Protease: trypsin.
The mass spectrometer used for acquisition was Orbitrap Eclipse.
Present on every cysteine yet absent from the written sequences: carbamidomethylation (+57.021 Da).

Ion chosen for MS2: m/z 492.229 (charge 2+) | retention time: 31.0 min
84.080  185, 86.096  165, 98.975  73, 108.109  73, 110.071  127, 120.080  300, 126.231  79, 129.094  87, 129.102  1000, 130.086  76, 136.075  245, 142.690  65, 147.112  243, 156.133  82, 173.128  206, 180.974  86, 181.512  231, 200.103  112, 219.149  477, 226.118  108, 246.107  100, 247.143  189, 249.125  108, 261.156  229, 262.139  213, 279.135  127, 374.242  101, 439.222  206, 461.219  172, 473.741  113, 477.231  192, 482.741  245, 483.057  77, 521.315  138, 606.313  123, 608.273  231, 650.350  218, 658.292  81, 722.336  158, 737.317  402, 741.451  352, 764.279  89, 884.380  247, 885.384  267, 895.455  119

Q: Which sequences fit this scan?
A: VFEMSQDK 0.99

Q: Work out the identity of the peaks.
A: 147.112 y1 +K, 262.139 y2 +D, 477.231 y4 +SQ, 608.273 y5 +M, 737.317 y6 +E, 884.380 y7 +F, 247.143 b2 +VF, 129.102 y1-H2O, 130.086 y1-NH3, 219.149 a2, 84.080 immonium K-NH3, 120.080 immonium F, 885.384 y7+i
Probable co-eluting peptide: SGTSEFLNK [z=2] - 246.107 b3, 261.156 y2, 374.242 y3, 650.350 y5, 722.336 b7, 895.455 y8